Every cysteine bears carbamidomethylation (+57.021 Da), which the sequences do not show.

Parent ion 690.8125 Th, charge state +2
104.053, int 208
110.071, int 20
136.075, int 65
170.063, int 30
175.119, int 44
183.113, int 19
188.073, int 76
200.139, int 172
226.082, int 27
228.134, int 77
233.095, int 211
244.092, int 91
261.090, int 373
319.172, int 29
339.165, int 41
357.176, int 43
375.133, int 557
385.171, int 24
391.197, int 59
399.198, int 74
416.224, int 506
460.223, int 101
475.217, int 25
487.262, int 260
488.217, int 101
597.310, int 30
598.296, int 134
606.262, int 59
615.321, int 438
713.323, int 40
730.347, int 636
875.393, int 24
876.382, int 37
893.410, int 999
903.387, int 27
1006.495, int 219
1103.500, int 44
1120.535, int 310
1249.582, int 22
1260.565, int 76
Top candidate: MENLYDQAPSGR
Assignment confidence: 0.99
Modifications: none
Monoisotopic mass: 1379.6140 Da
Precursor mass error: -2.5 ppm
Share of listed intensity explained: 94%
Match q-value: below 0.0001
Protein match: Ureidoglycolate hydrolase (SMACR_06275, A0A8S8ZWN3)
Taxon: Sordaria macrospora
Precursor neutral mass: 1379.610 Da
Peak assignments: 175.119 is y1; 319.172 is y3; 416.224 is y4; 487.262 is y5; 615.321 is y6; 730.347 is y7; 893.410 is y8; 1006.495 is y9; 1120.535 is y10; 1249.582 is y11; 261.090 is b2; 375.133 is b3; 488.217 is b4; 399.198 is y4-NH3; 597.310 is y6-H2O; 598.296 is y6-NH3; 713.323 is y7-NH3; 875.393 is y8-H2O; 876.382 is y8-NH3; 233.095 is a2; 460.223 is a4; 200.139 is int. NL-CO; 226.082 is int. EN-H2O; 228.134 is int. NL; 244.092 is int. EN; 339.165 is int. ENL-H2O; 357.176 is int. ENL; 391.197 is int. NLY; 104.053 is immonium M; 136.075 is immonium Y

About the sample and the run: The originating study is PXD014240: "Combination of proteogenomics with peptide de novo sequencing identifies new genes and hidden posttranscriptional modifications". Organism(s): Sordaria macrospora. Sample details: strain: R19027 (wild type); genotype: wild type; genome: PRJNA391581; material: mycelium; time: 7 days; medium: BMM liquid medium; method: trypsin digestion, pH 8. The protease used was trypsin.